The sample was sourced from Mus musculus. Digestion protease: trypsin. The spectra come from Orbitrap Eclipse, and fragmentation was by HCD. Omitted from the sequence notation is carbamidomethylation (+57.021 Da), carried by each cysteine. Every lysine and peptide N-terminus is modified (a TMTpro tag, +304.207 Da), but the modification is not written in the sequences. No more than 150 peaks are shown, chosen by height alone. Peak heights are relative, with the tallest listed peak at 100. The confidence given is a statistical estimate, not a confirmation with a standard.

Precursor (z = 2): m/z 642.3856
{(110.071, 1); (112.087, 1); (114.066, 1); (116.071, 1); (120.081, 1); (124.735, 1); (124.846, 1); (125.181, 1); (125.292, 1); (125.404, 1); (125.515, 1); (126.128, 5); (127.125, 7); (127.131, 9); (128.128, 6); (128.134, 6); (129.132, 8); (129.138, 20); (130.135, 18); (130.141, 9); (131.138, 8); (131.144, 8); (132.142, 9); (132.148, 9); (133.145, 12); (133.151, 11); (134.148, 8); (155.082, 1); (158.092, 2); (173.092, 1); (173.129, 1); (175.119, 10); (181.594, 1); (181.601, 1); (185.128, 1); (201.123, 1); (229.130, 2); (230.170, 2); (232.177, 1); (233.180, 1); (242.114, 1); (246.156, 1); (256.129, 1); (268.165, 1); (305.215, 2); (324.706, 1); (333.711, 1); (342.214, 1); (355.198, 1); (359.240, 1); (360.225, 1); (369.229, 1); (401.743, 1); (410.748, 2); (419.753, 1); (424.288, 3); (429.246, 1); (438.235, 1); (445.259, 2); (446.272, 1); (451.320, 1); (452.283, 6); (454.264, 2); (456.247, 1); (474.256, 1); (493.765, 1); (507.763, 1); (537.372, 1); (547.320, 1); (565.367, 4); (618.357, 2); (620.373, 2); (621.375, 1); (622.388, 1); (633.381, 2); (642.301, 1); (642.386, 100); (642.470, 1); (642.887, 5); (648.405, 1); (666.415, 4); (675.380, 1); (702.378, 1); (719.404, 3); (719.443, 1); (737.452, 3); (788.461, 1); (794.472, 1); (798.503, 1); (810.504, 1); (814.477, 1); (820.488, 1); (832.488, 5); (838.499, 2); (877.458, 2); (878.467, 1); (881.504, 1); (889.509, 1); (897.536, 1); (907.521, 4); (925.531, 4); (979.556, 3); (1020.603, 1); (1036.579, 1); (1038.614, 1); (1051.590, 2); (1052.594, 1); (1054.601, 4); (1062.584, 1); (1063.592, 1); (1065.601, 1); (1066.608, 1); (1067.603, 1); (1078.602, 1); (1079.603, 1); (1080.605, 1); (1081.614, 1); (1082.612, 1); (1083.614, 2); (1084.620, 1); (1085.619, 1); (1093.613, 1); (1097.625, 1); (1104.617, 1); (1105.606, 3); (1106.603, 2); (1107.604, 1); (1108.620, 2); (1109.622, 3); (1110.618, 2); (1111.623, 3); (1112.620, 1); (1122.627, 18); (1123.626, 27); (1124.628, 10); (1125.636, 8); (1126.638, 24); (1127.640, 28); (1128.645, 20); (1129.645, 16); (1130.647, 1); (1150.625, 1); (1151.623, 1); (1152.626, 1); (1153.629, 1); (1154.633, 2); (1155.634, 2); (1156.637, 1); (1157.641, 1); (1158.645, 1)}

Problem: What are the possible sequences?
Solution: FLTATSLAR, almost certain

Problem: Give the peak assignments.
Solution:
imm R-NH3 112.087
imm F 120.081
reporter 126.128
reporter 127.125
reporter 127.131
reporter 128.128
reporter 128.134
reporter 129.132
reporter 129.138
reporter 130.135
reporter 130.141
reporter 131.138
reporter 131.144
reporter 132.142
reporter 132.148
reporter 133.145
reporter 133.151
reporter 134.148
y1-NH3 158.092
y1 175.119
y2-NH3 229.130
y2 246.156
tag ion 305.215
y3-NH3 342.214
y3 359.240
a1 424.288
y4-NH3 429.246
y4 446.272
b1 452.283
a2 537.372
y5 547.320
b2 565.367
y6 618.357
precursor-H2O++ 633.381
precursor++ 642.386
precursor++ isotope 642.887
b3-H2O 648.405
b3 666.415
y7-NH3 702.378
y7 719.404
b4-H2O 719.443
b4 737.452
a5 810.504
y8-H2O 814.477
b5-H2O 820.488
y8 832.488
b5 838.499
a6 897.536
b6-H2O 907.521
b6 925.531
b7-H2O 1020.603
b7 1038.614